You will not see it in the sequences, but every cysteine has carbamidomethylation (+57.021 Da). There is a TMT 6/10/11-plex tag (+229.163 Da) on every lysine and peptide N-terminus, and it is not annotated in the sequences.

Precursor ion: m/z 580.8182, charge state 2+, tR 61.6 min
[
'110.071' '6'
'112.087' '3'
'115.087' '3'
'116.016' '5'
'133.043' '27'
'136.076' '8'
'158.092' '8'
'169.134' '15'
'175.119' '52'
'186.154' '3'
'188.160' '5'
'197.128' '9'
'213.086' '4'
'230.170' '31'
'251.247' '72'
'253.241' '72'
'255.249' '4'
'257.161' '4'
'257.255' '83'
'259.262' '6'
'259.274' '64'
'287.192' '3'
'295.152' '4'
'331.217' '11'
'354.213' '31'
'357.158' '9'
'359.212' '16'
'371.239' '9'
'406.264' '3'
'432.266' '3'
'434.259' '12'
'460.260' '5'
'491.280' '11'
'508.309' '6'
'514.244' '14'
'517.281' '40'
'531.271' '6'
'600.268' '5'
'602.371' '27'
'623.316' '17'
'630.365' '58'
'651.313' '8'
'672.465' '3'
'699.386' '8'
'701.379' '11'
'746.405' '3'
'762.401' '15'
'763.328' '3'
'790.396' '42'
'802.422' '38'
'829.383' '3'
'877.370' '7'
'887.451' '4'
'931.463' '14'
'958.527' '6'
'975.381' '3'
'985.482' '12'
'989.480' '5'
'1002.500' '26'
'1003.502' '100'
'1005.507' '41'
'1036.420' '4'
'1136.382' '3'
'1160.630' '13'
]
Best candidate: ETGICPVR [confident, 99%]
Mods: only the fixed ones; Elemental formula: C46[13C]4H86N13[15N]O15S; Matched intensity: 41%; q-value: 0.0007; Protein: Dynein light intermediate chain, axonemal (MGAL_10B056931, A0A8B6HSL7); Taxon: Mytilus galloprovincialis; Measured neutral mass: 1159.622 Da; Order not shown by the fragments: none
Fragment assignments:
b4: 630.365
y1: 175.119
b5: 790.396
b3: 517.281
y7: 802.422
tag ion: 230.170
y3-NH3: 354.213
imm. C(cam): 133.043
a4: 602.371
b1: 359.212
a5: 762.401
y4-NH3: 514.244
precursor: 1160.630
y6: 701.379
a1: 331.217
internal CPV: 357.158
y3: 371.239
y1-NH3: 158.092
y4: 531.271
b2: 460.260
y2-NH3: 257.161
b6: 887.451
imm. R-NH3: 112.087
a2: 432.266

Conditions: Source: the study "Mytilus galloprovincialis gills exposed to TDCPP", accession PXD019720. Origin (species): Mytilus galloprovincialis. The protease used was trypsin. Analysis was carried out on LTQ Orbitrap Elite.